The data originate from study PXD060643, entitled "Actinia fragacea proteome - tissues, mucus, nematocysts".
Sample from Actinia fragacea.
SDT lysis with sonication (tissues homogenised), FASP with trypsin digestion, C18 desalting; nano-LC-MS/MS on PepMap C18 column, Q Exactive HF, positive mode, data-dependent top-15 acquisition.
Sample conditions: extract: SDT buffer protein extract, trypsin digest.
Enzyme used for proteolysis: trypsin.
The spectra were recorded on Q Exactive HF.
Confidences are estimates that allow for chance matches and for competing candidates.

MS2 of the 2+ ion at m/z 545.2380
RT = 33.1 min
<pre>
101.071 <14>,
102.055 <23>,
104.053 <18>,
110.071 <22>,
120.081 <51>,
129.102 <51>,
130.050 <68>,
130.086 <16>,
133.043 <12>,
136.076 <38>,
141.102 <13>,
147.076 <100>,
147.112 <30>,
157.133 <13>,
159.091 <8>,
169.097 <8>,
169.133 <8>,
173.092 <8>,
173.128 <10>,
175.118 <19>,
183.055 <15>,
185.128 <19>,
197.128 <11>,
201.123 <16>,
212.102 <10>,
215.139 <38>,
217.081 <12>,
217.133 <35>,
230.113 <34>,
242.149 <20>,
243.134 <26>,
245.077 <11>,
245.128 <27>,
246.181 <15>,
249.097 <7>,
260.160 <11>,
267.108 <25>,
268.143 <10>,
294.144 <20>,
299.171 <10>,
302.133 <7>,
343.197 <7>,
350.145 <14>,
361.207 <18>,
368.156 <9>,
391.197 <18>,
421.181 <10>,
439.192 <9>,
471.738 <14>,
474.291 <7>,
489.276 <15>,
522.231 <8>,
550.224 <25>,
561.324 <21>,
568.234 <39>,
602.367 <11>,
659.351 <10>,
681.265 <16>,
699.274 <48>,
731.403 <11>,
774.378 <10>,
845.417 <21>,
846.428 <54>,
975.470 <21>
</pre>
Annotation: 147.076 y(1); 294.144 y(2); 391.197 y(3); 522.231 y(4); 267.108 b(2); 368.156 b(3); 439.192 b(4); 568.234 b(5); 699.274 b(6); 350.145 b(6)^2; 130.050 y(1)-NH3; 249.097 b(2)-H2O; 421.181 b(4)-H2O; 550.224 b(5)-H2O; 681.265 b(6)-H2O; 102.055 a(1); 173.092 int. TA; 217.133 int. PF-CO; 245.128 int. PF; 302.133 int. TAE; 101.071 imm(Q); 104.053 imm(M); 110.071 imm(H); 120.081 imm(F)
First choice: EHTAEMPFQ, probability 98%
Molecular formula: C47H68N12O16S; Monoisotopic mass: 1088.4597 Da; Error: +1.6 ppm; Intensity explained: 47%; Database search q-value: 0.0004; Source protein: ZP domain-containing protein-like (LOC116301744, A0A6P8IIX3); Residues: 128-136; Order not fixed by the main ion series: E1-H2